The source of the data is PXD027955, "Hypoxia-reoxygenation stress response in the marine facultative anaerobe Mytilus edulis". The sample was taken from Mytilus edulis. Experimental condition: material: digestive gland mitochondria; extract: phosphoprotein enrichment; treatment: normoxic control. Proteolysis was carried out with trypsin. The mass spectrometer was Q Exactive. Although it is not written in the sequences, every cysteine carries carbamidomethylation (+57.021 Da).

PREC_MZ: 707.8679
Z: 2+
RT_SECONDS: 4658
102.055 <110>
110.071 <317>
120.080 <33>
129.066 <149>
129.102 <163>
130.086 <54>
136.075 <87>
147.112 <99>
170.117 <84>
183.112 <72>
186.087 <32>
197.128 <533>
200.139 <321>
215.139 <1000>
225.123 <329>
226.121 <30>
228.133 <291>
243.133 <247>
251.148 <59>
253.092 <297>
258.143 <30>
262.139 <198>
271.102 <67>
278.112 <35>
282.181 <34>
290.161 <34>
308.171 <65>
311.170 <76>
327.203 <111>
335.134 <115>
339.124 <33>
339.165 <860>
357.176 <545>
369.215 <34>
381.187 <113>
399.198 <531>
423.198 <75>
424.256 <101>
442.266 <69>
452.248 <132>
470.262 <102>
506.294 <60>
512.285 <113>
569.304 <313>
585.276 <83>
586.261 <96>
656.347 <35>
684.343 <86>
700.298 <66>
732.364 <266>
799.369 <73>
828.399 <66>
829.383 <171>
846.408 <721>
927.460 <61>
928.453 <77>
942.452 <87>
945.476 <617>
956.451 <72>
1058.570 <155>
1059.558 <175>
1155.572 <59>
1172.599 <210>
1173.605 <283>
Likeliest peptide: EINLVNYGLHDK
Certainty: 99%
Monoisotopic mass: 1413.7252 Da | Precursor error: -2.8 ppm | Share of listed intensity explained: 80% | Cleavages seen: 10 of 11 | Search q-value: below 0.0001 | Protein: Uncharacterized protein (MEDL_41114, A0A8S3TCP7) | Protein's organism: Mytilus edulis | Observed mass: 1413.721 Da | Residues the ladder does not order: E1-I2
Annotation: y1+ (147.112), y2+ (262.139), y3+ (399.198), y4+ (512.285), y5+ (569.304), y6+ (732.364), y7+ (846.408), y8+ (945.476), y10+ (1172.599), b2+ (243.133), b3+ (357.176), b4+ (470.262), y1-H2O+ (129.102), y1-NH3+ (130.086), y3-H2O+ (381.187), y7-H2O+ (828.399), y7-NH3+ (829.383), y8-H2O+ (927.460), y8-NH3+ (928.453), y10-NH3+ (1155.572), b2-H2O+ (225.123), b3-H2O+ (339.165), b4-H2O+ (452.248), a1+ (102.055), a2+ (215.139), a4+ (442.266), internal IN-CO (200.139), internal IN (228.133), internal LH (251.148), internal HD (253.092), internal NY (278.112), internal GLH (308.171), internal NLV (327.203), internal NYG (335.134), internal GLHD (423.198), H immonium (110.071), Y immonium (136.075), y10+ M+1 (1173.605)